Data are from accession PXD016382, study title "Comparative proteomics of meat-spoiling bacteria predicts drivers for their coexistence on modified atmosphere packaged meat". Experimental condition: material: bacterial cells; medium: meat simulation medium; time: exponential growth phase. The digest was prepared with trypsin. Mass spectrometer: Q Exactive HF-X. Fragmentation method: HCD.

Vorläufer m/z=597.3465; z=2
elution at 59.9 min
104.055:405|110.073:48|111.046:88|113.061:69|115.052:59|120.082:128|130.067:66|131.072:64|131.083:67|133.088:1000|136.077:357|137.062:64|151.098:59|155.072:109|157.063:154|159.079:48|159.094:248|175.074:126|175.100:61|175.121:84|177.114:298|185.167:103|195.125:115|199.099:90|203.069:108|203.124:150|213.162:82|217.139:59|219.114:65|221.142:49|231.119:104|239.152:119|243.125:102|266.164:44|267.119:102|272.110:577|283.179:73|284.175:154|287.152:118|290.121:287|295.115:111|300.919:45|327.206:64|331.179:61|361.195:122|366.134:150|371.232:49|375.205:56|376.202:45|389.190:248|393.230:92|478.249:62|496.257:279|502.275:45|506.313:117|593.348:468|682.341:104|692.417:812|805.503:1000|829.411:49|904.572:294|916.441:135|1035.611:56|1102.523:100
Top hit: GTMVIVSIFAR
Confidence: 99%
Formula: C54H92N14O14S | Calculated monoisotopic mass: 1192.6638 Da | Share of listed intensity explained: 51% | Precursor neutral mass: 1192.678 Da
Identified fragments: y1 +R (175.12); y3 +FA (393.23); y4 +I (506.31); y5 +S (593.35); y6 +V (692.42); y7 +I (805.50); y8 +V (904.57); y9 +M (1035.61); b2 +GT (159.08); b3 +M (290.12); b4 +V (389.19); b5 +I (502.28); y3-NH3 (376.20); b3-H2O (272.11); a2 (131.08); a4 (361.20); VI-CO internal (185.17); MV-CO internal (203.12); VI internal (213.16); FA internal (219.11); MV internal (231.12); imm. M (104.06); imm. F (120.08)